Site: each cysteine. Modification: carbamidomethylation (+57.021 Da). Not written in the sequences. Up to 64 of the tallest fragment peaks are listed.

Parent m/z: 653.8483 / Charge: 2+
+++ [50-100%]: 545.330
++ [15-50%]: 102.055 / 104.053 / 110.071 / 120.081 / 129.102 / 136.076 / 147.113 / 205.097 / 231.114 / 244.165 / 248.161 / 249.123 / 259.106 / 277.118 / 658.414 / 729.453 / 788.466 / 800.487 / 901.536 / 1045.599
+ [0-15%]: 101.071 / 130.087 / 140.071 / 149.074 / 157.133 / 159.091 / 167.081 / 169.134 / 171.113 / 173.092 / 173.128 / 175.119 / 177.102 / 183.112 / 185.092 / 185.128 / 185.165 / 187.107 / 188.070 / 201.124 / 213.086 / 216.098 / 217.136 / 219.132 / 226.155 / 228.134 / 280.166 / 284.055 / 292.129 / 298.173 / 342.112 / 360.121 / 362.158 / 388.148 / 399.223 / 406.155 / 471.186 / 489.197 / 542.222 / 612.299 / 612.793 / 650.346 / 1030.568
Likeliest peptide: EFETAAIPSITK
ID confidence: secure
Elemental formula: C59H95N13O20
Mass error: +0.3 ppm
Explained intensity: 52%
Protein: Titin isoform X1 (ttn.1, A0AC58GHJ4)
Protein positions: 376-387
Protein's organism: Danio rerio
Observed mass: 1305.682 Da
Stretches of unproven order: E1-F2, P8-I10
Marked peaks: 147.113: y1, 248.161: y2, 545.330: y5, 658.414: y6, 729.453: y7, 800.487: y8, 901.536: y9, 277.118: b2, 129.102: y1-H2O, 130.087: y1-NH3, 259.106: b2-H2O, 388.148: b3-H2O, 489.197: b4-H2O, 102.055: a1, 249.123: a2, 157.133: internal-AI-CO, 167.081: internal-PS-H2O, 173.092: internal-TA, 173.128: internal-SI-CO, 183.112: internal-SI-H2O, 185.092: internal-PS, 185.128: internal-AI, 201.124: internal-SI, 399.223: internal-PSIT, 120.081: imm F

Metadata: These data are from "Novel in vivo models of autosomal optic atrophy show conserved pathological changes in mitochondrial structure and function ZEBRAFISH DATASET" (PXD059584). Species sampled: Danio rerio. Digestion protease: trypsin. The experiment used Q Exactive as its mass spectrometer. Peaks come from MaxQuant's processed lists, in which most multiply charged fragments are given as 1+.